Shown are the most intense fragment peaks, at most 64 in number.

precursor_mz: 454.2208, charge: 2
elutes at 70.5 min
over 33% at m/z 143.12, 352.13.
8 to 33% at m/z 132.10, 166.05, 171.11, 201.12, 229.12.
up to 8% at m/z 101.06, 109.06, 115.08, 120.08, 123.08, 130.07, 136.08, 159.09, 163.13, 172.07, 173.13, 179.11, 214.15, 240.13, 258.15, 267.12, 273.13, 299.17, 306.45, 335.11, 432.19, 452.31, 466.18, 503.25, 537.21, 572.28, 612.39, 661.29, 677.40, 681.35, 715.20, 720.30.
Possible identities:
1) GISLANWM(+15.99) | confident
Mods: oxidation on M8
Chemical formula: C40H62N10O12S
Theoretical neutral mass: 906.4269 Da
Precursor mass error: +0.1 ppm
Intensity explained: 63%
Source protein: Lysozyme C (LYZ, P61626)
Protein's organism: Homo sapiens
Precursor neutral mass: 906.427 Da
Explained peaks: a2 at 143.12; W immonium at 159.09; y1 at 166.05; b2 at 171.11; int(IS-CO) at 173.13; int(IS) at 201.12; b3-H2O at 240.13; b3 at 258.15; int(LAN) at 299.17; y2 at 352.13; y3 at 466.18; y4 at 537.21; y6-NH3 at 720.30

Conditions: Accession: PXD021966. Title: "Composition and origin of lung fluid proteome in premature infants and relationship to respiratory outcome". Organism: Homo sapiens. Recorded for this sample: material: tracheal aspirate; clinical group: intubated premature infant with lung injury. Proteins were proteolysed with trypsin. For these measurements the instrument was Q Exactive and fragmentation was done by HCD.